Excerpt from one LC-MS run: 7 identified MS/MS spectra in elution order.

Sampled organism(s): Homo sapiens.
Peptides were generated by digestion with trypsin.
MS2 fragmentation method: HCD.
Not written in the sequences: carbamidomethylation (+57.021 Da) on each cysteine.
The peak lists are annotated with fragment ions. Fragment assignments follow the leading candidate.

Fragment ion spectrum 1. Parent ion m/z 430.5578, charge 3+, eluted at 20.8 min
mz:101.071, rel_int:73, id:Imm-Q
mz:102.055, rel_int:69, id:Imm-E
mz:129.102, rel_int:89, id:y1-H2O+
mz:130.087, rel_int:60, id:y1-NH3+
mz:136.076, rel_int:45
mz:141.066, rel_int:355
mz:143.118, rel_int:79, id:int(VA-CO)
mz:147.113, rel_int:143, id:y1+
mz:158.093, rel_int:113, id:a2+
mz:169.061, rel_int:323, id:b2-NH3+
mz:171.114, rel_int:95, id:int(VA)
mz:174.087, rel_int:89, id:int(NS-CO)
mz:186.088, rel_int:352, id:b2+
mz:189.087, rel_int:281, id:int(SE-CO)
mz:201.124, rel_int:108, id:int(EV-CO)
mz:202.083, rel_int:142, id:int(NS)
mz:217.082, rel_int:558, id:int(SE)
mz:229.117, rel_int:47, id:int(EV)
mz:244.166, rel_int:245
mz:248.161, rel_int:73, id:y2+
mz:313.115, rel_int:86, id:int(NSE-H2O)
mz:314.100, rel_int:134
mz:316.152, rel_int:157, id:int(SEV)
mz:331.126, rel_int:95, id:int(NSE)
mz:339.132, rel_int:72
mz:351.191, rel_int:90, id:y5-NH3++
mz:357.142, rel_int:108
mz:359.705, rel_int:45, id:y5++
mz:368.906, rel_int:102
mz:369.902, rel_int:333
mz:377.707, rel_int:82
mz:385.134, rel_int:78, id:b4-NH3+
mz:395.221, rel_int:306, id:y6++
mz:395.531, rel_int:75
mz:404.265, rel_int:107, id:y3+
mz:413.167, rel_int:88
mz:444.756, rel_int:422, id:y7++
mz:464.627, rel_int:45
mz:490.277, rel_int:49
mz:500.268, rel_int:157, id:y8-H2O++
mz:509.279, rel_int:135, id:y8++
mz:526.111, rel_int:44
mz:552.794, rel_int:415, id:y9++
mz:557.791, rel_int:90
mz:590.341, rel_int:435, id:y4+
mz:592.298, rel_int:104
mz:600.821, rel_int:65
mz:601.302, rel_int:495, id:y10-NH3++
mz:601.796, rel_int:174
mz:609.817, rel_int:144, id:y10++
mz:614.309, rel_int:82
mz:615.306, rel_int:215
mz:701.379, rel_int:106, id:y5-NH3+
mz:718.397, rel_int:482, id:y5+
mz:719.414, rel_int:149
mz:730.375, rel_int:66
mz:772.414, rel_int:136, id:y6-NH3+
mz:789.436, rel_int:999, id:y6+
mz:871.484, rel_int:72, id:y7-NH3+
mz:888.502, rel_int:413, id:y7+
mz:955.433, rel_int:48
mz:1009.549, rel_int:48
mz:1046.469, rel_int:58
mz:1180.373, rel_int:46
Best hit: ANSEVAQWRTK
ID confidence: very high, 99%

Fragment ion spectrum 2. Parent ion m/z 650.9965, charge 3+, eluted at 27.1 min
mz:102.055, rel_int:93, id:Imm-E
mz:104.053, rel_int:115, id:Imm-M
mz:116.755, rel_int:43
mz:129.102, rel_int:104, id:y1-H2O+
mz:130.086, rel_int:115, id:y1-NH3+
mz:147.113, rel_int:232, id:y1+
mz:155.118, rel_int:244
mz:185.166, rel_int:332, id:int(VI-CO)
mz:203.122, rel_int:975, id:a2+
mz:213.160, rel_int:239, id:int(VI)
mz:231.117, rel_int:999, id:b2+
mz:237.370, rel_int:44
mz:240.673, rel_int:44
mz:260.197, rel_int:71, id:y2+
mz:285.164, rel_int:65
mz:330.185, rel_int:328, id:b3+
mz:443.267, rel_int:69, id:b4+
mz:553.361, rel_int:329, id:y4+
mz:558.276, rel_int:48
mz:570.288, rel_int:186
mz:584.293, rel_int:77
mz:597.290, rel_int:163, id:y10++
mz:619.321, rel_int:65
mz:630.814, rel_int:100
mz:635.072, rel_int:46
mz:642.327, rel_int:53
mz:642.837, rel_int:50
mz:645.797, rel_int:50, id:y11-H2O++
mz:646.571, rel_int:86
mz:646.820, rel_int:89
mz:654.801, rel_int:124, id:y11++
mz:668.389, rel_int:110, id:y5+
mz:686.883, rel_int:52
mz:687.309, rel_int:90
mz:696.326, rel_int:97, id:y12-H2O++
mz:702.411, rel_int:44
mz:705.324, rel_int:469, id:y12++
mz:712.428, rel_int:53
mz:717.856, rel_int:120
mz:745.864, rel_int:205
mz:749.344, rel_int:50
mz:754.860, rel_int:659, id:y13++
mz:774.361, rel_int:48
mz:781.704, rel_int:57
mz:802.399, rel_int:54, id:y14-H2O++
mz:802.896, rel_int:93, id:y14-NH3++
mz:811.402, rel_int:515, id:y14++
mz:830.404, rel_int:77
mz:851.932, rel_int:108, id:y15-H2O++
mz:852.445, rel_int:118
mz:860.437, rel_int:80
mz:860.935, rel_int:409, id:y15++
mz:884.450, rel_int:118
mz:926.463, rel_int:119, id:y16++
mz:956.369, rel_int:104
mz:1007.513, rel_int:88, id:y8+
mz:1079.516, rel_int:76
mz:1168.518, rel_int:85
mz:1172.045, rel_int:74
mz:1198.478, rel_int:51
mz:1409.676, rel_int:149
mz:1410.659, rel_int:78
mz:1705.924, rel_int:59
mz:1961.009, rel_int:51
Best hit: VMVIVTDGESHDN[Deamidated]HRLK
ID confidence: very high, 99%

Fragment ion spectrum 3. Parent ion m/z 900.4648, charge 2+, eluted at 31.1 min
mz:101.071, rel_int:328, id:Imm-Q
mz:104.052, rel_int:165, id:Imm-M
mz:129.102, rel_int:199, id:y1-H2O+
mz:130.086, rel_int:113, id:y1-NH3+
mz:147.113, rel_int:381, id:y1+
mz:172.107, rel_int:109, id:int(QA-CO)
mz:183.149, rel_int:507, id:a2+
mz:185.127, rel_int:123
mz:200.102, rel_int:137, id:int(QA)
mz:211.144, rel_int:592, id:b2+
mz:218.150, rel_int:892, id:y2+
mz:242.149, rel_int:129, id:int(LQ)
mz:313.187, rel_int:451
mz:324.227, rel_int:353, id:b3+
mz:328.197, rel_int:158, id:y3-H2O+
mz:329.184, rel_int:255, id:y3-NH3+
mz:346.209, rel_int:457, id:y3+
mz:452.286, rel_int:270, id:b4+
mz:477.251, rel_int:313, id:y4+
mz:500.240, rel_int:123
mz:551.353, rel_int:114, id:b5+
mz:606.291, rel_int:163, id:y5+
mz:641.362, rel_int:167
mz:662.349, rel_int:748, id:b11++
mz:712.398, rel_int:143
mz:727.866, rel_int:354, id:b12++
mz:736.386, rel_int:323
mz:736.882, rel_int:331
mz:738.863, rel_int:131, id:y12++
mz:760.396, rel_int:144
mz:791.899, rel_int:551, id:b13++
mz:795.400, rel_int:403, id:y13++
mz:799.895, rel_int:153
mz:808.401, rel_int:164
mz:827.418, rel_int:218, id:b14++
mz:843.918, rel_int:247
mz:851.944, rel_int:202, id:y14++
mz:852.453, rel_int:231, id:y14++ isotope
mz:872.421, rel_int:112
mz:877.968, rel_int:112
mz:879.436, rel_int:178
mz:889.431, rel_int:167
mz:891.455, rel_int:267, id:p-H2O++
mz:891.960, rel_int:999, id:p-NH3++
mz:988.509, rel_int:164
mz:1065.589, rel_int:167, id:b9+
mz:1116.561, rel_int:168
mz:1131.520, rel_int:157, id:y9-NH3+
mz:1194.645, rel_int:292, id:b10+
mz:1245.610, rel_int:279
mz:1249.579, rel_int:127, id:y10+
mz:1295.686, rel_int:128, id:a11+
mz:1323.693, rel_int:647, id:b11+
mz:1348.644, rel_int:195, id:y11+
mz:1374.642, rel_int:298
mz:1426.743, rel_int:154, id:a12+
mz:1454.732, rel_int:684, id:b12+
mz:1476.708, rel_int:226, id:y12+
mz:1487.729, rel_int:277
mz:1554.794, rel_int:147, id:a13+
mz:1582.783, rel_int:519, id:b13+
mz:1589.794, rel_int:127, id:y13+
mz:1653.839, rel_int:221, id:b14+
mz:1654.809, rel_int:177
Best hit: PLLQVTRQEEEMQAK
ID confidence: very high, 99%
Further peaks fit a co-eluting peptide: IAQLEEQVEQEAREK, 2+, precursor 900.46. Ions: b2+ 185.13, b3+ 313.19, y6+ 760.40, y7+ 889.43, y8+ 988.51, y9+ 1116.56, y10+ 1245.61, y11+ 1374.64, y12+ 1487.73

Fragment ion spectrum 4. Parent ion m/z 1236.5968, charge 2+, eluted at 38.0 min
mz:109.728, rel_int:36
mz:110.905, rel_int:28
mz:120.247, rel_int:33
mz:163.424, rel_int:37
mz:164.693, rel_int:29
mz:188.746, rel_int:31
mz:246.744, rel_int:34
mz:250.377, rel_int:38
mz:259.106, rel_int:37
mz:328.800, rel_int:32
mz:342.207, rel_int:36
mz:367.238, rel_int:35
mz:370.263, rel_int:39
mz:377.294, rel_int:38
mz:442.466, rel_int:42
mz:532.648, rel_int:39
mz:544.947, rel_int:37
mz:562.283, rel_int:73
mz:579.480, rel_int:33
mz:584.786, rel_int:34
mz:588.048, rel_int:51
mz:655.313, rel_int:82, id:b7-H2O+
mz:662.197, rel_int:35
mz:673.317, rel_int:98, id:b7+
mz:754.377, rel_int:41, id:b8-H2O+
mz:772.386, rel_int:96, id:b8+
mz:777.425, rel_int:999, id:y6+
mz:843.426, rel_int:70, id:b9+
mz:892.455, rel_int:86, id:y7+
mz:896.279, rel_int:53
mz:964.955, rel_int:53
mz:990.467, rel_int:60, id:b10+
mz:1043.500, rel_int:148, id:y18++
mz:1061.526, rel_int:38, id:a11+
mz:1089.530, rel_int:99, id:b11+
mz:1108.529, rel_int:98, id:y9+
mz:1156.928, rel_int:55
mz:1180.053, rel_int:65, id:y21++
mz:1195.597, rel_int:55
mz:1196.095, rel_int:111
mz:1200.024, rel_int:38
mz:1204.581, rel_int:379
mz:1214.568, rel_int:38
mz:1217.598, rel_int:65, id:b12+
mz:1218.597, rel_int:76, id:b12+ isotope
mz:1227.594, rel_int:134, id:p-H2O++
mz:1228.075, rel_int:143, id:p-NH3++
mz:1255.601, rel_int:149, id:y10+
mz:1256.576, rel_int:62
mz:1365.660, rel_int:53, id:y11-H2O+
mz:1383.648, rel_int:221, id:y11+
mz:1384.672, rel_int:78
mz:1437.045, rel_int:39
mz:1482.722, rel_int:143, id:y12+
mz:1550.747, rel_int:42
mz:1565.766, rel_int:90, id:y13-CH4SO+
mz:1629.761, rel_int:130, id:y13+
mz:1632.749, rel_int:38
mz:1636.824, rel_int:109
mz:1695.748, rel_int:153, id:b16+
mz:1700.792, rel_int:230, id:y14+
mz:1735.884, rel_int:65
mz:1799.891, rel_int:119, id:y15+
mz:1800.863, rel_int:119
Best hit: IGTDGTQVAM[Oxidation]VQFTDDPRTEFK
ID confidence: high, 90%

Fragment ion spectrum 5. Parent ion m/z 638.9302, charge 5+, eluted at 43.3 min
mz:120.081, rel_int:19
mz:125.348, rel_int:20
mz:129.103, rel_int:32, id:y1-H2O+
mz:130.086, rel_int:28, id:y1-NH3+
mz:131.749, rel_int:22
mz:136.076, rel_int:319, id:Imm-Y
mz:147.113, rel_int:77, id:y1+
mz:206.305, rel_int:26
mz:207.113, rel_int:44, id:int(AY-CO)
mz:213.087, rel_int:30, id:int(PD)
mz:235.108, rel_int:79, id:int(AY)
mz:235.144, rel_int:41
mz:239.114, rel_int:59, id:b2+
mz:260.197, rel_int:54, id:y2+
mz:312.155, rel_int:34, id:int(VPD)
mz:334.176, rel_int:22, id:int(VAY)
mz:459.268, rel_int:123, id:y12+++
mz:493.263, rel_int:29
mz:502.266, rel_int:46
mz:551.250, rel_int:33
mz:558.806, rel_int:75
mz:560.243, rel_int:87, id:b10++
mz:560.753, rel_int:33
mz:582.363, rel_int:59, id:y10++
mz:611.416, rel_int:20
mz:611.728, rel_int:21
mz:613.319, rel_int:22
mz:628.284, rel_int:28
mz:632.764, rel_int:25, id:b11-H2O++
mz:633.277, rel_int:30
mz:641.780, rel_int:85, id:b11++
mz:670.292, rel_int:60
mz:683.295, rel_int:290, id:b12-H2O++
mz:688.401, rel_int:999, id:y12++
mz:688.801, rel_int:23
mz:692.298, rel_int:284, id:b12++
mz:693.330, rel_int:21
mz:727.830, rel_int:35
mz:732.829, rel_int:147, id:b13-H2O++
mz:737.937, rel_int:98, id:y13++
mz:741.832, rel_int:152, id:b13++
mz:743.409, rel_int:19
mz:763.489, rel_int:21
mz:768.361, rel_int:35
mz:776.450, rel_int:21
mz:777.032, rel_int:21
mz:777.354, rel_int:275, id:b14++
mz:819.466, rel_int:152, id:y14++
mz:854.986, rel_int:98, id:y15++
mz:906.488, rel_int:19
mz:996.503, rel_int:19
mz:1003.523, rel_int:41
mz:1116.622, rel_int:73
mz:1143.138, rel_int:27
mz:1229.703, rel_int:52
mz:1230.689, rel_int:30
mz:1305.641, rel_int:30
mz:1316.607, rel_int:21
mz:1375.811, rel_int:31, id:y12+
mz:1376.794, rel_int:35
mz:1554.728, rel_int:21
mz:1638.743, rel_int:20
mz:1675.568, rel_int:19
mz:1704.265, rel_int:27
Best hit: THIQDNHDGTYTVAYVPDVTGRYTILIK
ID confidence: high, 90%

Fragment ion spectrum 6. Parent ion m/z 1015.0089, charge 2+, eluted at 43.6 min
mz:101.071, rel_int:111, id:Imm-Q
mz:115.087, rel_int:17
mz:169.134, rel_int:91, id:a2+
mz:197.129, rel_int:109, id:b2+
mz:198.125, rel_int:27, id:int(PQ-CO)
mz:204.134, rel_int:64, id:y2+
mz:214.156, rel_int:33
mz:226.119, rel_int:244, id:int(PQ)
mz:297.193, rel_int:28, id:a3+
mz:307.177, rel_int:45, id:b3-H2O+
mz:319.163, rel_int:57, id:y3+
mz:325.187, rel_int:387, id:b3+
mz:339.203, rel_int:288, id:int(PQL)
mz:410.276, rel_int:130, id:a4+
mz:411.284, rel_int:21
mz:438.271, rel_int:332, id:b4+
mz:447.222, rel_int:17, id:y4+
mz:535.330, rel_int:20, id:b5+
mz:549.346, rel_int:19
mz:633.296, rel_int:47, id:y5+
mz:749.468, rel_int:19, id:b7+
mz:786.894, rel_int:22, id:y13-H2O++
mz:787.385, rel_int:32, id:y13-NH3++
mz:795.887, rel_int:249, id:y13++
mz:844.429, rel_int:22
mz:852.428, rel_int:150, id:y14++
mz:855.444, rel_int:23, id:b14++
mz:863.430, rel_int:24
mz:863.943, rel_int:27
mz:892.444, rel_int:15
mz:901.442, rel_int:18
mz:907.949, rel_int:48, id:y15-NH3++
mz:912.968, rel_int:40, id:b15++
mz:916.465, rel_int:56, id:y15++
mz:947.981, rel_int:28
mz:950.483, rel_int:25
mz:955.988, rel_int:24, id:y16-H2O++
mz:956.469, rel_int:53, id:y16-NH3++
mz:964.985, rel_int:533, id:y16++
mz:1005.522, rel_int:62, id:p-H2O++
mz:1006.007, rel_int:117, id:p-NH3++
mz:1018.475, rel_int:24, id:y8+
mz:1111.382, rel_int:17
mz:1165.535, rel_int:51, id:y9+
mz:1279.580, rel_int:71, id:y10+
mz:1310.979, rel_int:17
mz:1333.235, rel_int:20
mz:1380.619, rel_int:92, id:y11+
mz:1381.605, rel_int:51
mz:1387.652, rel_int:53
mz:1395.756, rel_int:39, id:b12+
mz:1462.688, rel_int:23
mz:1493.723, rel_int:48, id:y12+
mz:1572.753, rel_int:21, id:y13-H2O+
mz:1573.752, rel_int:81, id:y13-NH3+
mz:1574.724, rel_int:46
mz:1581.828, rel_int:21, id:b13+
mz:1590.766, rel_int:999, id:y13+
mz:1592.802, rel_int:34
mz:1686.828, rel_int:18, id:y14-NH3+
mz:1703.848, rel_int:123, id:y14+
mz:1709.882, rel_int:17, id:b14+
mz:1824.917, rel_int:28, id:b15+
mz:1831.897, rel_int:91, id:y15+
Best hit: VPQLPITNFNRDWQDGK with an M+1 precursor
ID confidence: high, 90%

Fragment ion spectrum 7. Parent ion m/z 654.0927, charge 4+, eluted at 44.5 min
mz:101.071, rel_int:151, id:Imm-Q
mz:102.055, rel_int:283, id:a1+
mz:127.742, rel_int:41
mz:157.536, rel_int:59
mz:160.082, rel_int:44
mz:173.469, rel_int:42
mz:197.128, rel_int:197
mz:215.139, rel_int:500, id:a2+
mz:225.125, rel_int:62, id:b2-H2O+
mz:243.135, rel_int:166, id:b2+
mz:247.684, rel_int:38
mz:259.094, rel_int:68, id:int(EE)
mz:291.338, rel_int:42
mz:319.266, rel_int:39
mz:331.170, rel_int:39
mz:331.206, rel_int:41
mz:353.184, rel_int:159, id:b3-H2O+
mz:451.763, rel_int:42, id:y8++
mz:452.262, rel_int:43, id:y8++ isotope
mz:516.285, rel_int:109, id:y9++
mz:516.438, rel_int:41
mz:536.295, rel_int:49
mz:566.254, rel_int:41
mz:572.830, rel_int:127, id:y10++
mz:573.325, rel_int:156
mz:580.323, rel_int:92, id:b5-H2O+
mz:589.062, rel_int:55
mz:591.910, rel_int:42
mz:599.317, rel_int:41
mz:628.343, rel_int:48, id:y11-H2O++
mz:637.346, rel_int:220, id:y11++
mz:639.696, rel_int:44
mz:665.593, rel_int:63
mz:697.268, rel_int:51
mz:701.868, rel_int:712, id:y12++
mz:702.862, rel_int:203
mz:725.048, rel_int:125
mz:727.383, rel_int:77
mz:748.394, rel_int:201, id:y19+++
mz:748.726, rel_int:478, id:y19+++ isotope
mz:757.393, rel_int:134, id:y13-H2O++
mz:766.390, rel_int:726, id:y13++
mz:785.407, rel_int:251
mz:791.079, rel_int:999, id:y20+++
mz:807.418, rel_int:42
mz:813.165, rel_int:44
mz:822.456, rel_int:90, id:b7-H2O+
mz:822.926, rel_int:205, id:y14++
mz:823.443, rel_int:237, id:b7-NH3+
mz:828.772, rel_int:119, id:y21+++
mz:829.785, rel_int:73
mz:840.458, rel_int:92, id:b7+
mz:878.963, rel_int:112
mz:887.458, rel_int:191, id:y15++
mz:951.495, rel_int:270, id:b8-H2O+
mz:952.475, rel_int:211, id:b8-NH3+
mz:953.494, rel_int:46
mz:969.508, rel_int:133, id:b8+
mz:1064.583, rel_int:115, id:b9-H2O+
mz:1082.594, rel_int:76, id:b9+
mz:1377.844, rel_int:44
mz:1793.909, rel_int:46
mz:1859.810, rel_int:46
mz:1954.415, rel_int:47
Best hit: ELQARIEELEEEIEAERATRAK
ID confidence: very high, 99%